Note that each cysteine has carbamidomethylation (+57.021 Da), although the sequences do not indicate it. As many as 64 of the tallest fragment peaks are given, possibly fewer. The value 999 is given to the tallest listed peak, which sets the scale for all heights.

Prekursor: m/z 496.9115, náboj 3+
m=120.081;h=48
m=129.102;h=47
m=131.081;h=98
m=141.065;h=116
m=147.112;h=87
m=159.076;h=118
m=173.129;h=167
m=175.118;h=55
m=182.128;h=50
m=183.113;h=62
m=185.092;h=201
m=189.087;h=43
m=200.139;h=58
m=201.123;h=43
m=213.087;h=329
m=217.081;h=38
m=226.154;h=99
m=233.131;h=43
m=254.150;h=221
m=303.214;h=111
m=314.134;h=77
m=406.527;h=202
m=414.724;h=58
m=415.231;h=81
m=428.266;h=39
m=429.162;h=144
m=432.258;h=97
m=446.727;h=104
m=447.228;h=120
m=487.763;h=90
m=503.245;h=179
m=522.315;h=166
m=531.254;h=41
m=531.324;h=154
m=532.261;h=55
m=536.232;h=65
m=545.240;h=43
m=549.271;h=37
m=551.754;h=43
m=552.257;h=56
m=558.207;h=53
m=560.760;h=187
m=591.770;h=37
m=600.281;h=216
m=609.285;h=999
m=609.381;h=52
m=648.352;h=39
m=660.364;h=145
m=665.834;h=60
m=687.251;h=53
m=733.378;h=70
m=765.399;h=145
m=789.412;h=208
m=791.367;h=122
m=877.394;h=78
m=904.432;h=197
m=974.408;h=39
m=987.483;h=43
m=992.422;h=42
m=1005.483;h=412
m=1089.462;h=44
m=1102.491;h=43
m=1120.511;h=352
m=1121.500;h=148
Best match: GTLPDTDEEVERK
Assignment confidence: 99%
Mods: none
Matched intensity: 71%
Measured neutral mass: 1487.713 Da
Peak labels:
* 129.102 = y1-H2O
* 131.081 = a2
* 141.065 = b2-H2O
* 147.112 = y1
* 159.076 = b2
* 185.092 = int. PD-CO
* 189.087 = int. DT-CO
* 213.087 = int. PD
* 217.081 = int. DT
* 254.150 = b3-H2O
* 303.214 = y2
* 314.134 = int. PDT
* 406.527 = y10+++
* 415.231 = y3-NH3
* 429.162 = int. PDTD
* 432.258 = y3
* 503.245 = y8++
* 531.324 = y4
* 551.754 = y9-H2O++
* 552.257 = y9-H2O++ isotope
* 558.207 = int. PDTDE
* 560.760 = y9++
* 600.281 = y10-H2O++
* 609.285 = y10++
* 660.364 = y5
* 665.834 = y11++
* 687.251 = int. PDTDEE
* 789.412 = y6
* 904.432 = y7
* 987.483 = y8-H2O
* 1005.483 = y8
* 1102.491 = y9-H2O
* 1120.511 = y9

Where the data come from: Enzyme used for proteolysis: trypsin. How were the spectra acquired? On Q Exactive HF, using HCD.